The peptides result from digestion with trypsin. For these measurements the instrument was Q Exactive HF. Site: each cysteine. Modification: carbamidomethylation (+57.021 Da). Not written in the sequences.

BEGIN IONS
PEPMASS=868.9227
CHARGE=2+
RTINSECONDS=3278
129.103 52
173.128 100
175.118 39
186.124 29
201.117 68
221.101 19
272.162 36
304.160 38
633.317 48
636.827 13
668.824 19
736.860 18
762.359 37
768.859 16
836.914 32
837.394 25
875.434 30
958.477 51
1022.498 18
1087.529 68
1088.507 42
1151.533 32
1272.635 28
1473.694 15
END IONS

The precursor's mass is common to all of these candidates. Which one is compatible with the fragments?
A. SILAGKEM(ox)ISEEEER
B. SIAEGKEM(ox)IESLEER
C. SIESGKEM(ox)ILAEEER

B, peptide SIAEGKEM(ox)IESLEER.

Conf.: 99%
Ions assigned: y1 (175.118), y2 (304.160), y5 (633.317), y6 (762.359), y7 (875.434), y8 (1022.498), y9 (1151.533), y11++ (668.824), y13++ (768.859), b3 (272.162), y8-CH4SO (958.477), y9-CH4SO (1087.529), y11-CH4SO (1272.635), y11-CH4SO++ (636.827), y13-CH4SO++ (736.860), a2 (173.128), precursor-CH4SO++ (836.914), internal-GK (186.124)